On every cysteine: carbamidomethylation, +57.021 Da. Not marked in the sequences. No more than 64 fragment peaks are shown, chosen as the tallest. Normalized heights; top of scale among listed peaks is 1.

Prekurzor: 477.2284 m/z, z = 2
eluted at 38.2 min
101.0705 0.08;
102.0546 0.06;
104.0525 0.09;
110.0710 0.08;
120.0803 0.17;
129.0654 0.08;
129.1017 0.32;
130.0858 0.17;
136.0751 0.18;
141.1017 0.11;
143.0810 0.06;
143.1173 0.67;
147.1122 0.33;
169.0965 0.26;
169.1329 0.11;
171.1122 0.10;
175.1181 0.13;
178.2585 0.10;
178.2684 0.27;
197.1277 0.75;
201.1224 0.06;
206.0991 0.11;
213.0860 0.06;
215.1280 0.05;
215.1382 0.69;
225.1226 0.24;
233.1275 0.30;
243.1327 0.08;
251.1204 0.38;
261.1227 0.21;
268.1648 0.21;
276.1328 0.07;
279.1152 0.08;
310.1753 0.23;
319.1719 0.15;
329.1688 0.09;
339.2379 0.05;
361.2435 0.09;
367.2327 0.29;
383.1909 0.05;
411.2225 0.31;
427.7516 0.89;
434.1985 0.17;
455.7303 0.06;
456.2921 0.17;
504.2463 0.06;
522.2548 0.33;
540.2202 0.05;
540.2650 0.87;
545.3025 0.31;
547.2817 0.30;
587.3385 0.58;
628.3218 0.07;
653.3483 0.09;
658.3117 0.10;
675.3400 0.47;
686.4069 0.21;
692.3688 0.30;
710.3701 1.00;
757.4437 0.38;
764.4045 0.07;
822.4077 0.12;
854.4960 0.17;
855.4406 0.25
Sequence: MFQIDSGR, very strong, 99%
Chemical formula: C40H64N12O13S
Calculated mass: 952.4437 Da
Bonds covered: 6 of 7
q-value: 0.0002
Protein: Calcium-transporting ATPase (ATP2B2, A0A2I3MEJ2)
Protein positions: 976-983
Order taken from the database: S6-G7
Assignments: 101.0705: imm. Q, 104.0525: imm. M, 120.0803: imm. F, 175.1181: y1, 251.1204: a2, 279.1152: b2, 319.1719: y3, 329.1688: y6-H2O++, 434.1985: y4, 547.2817: y5, 658.3117: y6-NH3, 675.3400: y6, 822.4077: y7
Likely co-fragmented peptide: ELGIETYK, charge 2, m/z 476.75; its peaks: 147.1122: y1, 243.1327: b2, 310.1753: y2, 411.2225: y3, 540.2650: y4, 653.3483: y5, 710.3701: y6

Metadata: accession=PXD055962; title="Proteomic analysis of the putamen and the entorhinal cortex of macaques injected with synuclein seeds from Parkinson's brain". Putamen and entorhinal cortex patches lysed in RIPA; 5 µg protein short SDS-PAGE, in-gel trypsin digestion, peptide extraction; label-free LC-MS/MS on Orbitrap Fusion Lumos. Experimental condition: organism: Papio (baboon). Enzymatic digestion was performed using trypsin. Peptides were fragmented with HCD and the spectra were recorded on Orbitrap Fusion Lumos.